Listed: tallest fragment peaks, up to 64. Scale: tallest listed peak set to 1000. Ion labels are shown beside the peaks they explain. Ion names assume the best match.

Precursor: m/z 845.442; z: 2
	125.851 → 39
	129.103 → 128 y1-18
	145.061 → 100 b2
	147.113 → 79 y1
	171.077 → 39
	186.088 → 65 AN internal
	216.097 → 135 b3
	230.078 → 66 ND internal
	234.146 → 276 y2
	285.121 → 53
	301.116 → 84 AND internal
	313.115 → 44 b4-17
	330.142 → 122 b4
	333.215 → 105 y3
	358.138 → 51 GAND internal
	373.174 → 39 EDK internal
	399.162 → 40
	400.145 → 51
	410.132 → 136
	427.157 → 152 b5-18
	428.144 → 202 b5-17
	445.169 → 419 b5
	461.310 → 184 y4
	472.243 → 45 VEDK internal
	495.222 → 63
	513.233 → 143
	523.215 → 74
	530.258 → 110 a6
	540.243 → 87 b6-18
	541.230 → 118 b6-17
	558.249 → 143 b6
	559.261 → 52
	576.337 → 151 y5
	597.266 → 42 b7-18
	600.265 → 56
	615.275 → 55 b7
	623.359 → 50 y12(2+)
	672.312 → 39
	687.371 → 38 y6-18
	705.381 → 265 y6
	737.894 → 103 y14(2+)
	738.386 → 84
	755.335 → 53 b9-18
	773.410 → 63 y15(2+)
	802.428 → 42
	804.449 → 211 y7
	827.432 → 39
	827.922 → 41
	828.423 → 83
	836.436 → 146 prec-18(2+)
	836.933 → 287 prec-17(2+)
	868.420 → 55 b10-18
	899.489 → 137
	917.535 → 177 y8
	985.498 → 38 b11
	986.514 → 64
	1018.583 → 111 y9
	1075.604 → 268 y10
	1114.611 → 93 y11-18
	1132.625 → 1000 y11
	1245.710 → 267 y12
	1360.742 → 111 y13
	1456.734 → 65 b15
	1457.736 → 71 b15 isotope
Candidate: SGANDLGGTLVEDKVSK
ID confidence: 99%
Modifications: none; Elemental formula: C70H120N20O28; Bond coverage: 15 of 16; Source protein: 5-amino-6-(D-ribitylamino)uracil--L-tyrosine 4-hydroxyphenyl transferase 2 (cofH2, Q6M160); Taxon: Methanococcus maripaludis

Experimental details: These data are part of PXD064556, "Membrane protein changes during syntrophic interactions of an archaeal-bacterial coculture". The study covers Nitratidesulfovibrio vulgaris str. Hildenborough and Methanococcus maripaludis S2. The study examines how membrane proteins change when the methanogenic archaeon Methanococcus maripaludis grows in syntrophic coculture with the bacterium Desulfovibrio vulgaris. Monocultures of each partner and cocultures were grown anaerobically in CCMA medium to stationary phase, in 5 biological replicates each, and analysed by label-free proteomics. Proteins were proteolysed with trypsin. The peptide ions were fragmented by HCD; the mass spectrometer was Orbitrap Exploris 480.